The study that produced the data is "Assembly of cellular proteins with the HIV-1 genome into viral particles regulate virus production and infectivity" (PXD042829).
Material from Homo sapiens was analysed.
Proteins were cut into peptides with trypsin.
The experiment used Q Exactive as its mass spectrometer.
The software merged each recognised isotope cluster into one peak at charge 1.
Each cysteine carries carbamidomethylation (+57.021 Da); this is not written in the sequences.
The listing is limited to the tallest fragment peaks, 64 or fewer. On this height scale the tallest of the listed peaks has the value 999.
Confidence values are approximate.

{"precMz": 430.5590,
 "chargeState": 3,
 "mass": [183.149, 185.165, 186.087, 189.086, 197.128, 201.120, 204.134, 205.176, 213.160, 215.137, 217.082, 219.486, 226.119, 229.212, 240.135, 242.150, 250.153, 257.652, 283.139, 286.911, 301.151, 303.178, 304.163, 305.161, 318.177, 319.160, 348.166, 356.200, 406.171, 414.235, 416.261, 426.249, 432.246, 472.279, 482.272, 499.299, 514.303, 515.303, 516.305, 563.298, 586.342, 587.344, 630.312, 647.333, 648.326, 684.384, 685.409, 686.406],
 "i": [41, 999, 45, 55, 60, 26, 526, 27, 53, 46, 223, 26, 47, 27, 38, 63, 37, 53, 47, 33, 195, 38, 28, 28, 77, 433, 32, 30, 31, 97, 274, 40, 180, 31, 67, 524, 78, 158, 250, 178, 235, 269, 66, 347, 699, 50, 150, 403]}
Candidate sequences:
1. IQNAGGSVM[Oxidation]IQR	90%
Elemental formula: C52H92N18O18S
Theoretical neutral mass: 1288.6558 Da
Bond coverage: 4 of 11
Measured neutral mass: 1288.655 Da
Order taken from the database: I1-Q2, N3-V8, Q11-R12
What each peak is:
* 242.150 = b2
* 303.178 = y2
* 416.261 = y3
* 499.299 = y4-CH4SO
* 563.298 = y4